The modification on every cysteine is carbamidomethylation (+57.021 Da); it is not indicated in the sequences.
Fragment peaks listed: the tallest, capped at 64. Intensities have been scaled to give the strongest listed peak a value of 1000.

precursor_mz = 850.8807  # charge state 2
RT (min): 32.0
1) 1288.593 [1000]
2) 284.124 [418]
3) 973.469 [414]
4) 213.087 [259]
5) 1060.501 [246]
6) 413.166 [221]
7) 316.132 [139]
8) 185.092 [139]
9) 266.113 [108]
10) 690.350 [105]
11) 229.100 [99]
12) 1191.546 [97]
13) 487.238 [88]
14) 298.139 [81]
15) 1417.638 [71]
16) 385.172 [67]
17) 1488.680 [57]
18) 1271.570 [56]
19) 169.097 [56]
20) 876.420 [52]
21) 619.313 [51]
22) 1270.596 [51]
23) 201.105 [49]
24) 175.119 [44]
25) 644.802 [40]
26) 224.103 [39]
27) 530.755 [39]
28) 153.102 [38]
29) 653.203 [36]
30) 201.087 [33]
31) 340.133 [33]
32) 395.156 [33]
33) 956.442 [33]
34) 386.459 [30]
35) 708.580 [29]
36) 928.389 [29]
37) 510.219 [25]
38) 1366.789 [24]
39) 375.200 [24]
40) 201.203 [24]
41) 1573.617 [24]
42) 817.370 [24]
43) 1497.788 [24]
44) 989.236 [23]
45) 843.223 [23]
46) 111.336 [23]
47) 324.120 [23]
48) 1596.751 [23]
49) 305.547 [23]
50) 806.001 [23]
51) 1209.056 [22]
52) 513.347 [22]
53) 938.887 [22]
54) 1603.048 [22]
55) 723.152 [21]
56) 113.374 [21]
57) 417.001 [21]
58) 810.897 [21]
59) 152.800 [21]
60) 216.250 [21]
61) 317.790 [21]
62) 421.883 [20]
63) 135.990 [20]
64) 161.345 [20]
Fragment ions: 169.097 = int. PA, 175.119 = y1, 185.092 = a2, 201.087 = int. AQ[+0.9840], 201.105 = int. PM-CO, 213.087 = b2, 229.100 = int. PM, 266.113 = b3-H2O, 284.124 = b3, 298.139 = int. PAQ[+0.9840], 316.132 = int. PMS, 385.172 = a4, 395.156 = b4-H2O, 413.166 = b4, 487.238 = y10++, 510.219 = b5, 530.755 = y11++, 619.313 = y6, 644.802 = y13++, 690.350 = y7, 876.420 = y9, 956.442 = y10-NH3, 973.469 = y10, 1060.501 = y11, 1191.546 = y12, 1271.570 = y13-NH3, 1288.593 = y13, 1417.638 = y14, 1488.680 = y15
Candidate: DPAQ[+0.9840]PMSPGEATQSGAR [99%]
Elemental formula: C68H109N21O28S | Theoretical neutral mass: 1699.7472 Da | Mass error: -0.2 ppm | Species: Homo sapiens | Precursor neutral mass: 1699.747 Da

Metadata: Species sampled: Homo sapiens. Recorded for this sample: clinical group: histologically normal; time: adult; material: colon; extract: basic reversed-phase peptide fractionation; method: basic reversed-phase fractionation, LTQ Orbitrap Elite; fraction: 12. Proteins were digested with trypsin. Precursors were fragmented using HCD.